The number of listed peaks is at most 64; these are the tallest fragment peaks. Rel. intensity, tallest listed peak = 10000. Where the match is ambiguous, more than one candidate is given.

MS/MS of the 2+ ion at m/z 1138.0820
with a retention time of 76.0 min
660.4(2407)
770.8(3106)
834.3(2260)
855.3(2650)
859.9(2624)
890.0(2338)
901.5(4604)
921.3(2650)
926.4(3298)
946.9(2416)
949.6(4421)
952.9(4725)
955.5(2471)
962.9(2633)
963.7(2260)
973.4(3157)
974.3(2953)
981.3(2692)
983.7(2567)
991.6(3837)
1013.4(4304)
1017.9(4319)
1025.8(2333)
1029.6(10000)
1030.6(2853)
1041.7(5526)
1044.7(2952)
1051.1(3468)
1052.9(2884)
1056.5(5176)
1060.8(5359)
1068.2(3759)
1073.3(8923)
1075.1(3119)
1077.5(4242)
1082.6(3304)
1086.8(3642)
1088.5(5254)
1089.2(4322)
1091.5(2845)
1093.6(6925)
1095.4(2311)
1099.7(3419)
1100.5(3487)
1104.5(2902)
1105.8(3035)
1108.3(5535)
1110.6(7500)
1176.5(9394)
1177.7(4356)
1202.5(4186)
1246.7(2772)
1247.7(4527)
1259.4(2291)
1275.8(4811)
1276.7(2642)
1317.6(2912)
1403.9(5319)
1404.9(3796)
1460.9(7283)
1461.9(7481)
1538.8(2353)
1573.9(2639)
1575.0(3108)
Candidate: ANC(cam)VAWLGGAVFGALQDILGSR - 90%
PTMs: carbamidomethylation on C3
Calculated mass: 2274.1579 Da
Mass error: -3.7 ppm
Matched intensity: 33%
Cleavages seen: 8 of 21
Precursor neutral mass: 2274.149 Da
Order taken from the database: A1-W6, G9-A10, G13-A14, L15-Q16, D17-R22
Labelled peaks:
660.4: y6+
855.3: b8-NH3+
901.5: y8+
955.5: y9-NH3+
983.7: b10-NH3+
1029.6: y10+
1030.6: y10+ 13C
1099.7: b11+
1176.5: y11+
1177.7: y11+ 13C
1246.7: b12+
1275.8: y12+
1276.7: y12+ 13C
1403.9: y14+
1404.9: y14+ 13C
1460.9: y15+
1461.9: y15+ 13C
1573.9: y16+
1575.0: y16+ 13C

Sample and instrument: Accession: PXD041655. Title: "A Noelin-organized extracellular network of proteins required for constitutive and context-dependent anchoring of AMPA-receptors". Species listed for the study: Mus musculus and Rattus norvegicus. Conditions of this sample: method: Orbitrap Elite, nanoLC-MS/MS, CID top-10, positive; genotype: wild type; treatment: affinity purification with anti-GluA1-4 antibody mix. Digest: trypsin. MS2 fragmentation method: CID. MS2 resolution: low (0.5 m/z tolerance).